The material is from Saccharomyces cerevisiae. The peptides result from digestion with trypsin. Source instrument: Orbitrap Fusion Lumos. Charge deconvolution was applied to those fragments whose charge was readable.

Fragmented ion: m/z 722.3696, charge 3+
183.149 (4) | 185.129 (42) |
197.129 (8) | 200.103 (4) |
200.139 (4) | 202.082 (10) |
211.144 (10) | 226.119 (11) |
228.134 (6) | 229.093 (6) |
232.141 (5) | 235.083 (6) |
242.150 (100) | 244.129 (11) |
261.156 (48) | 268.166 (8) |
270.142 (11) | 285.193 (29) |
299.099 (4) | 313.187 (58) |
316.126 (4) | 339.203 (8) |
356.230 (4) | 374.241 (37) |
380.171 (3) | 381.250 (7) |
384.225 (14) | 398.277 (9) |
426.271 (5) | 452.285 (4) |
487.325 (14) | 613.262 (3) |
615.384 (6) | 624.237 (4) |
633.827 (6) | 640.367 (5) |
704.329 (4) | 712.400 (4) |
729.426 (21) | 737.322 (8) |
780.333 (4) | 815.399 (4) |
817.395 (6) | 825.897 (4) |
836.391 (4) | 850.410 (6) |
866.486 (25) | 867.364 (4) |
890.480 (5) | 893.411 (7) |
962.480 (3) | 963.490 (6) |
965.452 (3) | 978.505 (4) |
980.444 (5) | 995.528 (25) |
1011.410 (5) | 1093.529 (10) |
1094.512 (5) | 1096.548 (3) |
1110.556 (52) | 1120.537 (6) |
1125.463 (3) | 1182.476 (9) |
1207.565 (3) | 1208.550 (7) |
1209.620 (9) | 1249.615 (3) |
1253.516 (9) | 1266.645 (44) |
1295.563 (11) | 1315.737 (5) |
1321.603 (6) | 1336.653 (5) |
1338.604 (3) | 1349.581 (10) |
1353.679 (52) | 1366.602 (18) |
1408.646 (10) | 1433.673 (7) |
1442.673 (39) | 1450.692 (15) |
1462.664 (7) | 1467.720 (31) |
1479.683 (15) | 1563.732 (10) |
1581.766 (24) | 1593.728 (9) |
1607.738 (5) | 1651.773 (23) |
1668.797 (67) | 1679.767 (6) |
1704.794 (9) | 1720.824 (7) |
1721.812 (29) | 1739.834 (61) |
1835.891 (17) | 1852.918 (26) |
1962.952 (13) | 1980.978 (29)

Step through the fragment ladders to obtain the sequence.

Precursor m/z 722.3696, charge 3+, neutral mass 2164.087 Da.

y ladder (C-terminus first), start = water + proton (19.018):
y2 261.156: +242.138 = a gap, perhaps E + L/I, or K + N
y3 374.241: +113.085 = L/I
y4 487.325: +113.084 = L/I
y5 615.384: +128.059 = Q
y6 729.426: +114.042 = N
y7 866.486: +137.060 = H
y8 995.528: +129.042 = E
y9 1110.556: +115.028 = D
y10 1209.620: +99.064 = V
y11 1266.645: +57.025 = G
y12 1353.679: +87.034 = S
y13 1467.720: +114.041 = N
y14 1581.766: +114.046 = N
y15 1668.797: +87.031 = S
y16 1739.834: +71.037 = A
y17 1852.918: +113.084 = L/I
y 1980.978: +128.060 = a gap, perhaps Q, or A + G
Final y -> MH+: 184.12 = a gap, perhaps A + L/I

b series, read from the N-terminus, starting from a proton (1.007):
b2 185.129: +184.122 = a gap, perhaps A + L/I
b3 242.150: +57.021 = G
b4 313.187: +71.037 = A
b5 426.271: +113.084 = L/I

What the steps support is <gap 184.122>GALASNNSGVDEHNQLL<gap 242.138>; they leave the rest open. Each L may be isoleucine.

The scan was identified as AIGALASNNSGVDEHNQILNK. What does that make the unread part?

184.122: AI, 184.121 by calculation
242.138: NK, 242.138 by calculation
Total: 2164.087 Da calculated, 2164.087 Da from the precursor.

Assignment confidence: 99%
Interpreted peaks: b2+ at 185.13; int(LN-CO) at 200.14; int(SN) at 202.08; int(LN) at 228.13; int(NN) at 229.09; b3+ at 242.15; y2-NH3+ at 244.13; y2+ at 261.16; a4+ at 285.19; b4+ at 313.19; int(SNN) at 316.13; y3-H2O+ at 356.23; y3+ at 374.24; int(HNQ) at 380.17; a5+ at 398.28; b5+ at 426.27; y4+ at 487.33; y5+ at 615.38; y11++ at 633.83; y6-NH3+ at 712.40; y6+ at 729.43; y15-H2O++ at 825.90; y7+ at 866.49; y18++ at 962.48; y8-NH3+ at 978.51; y8+ at 995.53; y9-NH3+ at 1093.53; y9+ at 1110.56; y10+ at 1209.62; y11-NH3+ at 1249.62; y11+ at 1266.65; y12-NH3+ at 1336.65; y12+ at 1353.68; y13-NH3+ at 1450.69; y13+ at 1467.72; y14+ at 1581.77; y15-NH3+ at 1651.77; y15+ at 1668.80; y16-H2O+ at 1721.81; y16+ at 1739.83; y17-NH3+ at 1835.89; y17+ at 1852.92; y19-H2O+ at 1962.95; y19+ at 1980.98